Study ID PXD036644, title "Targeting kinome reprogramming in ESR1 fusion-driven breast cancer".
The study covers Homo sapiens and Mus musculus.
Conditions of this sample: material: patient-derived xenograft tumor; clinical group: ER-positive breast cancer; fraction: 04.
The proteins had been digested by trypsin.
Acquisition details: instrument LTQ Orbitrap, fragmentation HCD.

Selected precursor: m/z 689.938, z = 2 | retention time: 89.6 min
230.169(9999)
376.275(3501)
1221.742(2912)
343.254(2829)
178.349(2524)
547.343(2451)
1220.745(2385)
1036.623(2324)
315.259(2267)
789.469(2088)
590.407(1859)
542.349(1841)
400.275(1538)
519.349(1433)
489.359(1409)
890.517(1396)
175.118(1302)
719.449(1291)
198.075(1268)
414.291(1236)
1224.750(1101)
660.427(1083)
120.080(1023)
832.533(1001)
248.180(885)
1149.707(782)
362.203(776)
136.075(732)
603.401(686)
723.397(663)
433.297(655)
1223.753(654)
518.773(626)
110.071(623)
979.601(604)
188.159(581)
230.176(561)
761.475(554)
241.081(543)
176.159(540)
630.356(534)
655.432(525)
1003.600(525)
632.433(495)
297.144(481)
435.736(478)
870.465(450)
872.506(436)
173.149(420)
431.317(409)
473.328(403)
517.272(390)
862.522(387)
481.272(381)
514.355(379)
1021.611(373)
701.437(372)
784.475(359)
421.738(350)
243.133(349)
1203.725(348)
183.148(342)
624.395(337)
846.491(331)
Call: [TMT6plex]-IGFLETLK[TMT6plex]
Conf.: very high, 99%
Precursor neutral mass: 1377.861 Da
Residues the ladder does not order: none
Peak identities: 120.080 = Imm-F, 230.169 = intact tag, 243.133 = int LE, 315.259 = a1+, 343.254 = b1+, 376.275 = y1+, 400.275 = b2+, 489.359 = y2+, 519.349 = a3+, 547.343 = b3+, 590.407 = y3+, 632.433 = a4+, 660.427 = b4+, 701.437 = y4-H2O+, 719.449 = y4+, 761.475 = a5+, 789.469 = b5+, 832.533 = y5+, 862.522 = a6+, 872.506 = b6-H2O+, 890.517 = b6+, 979.601 = y6+, 1003.600 = b7+, 1036.623 = y7+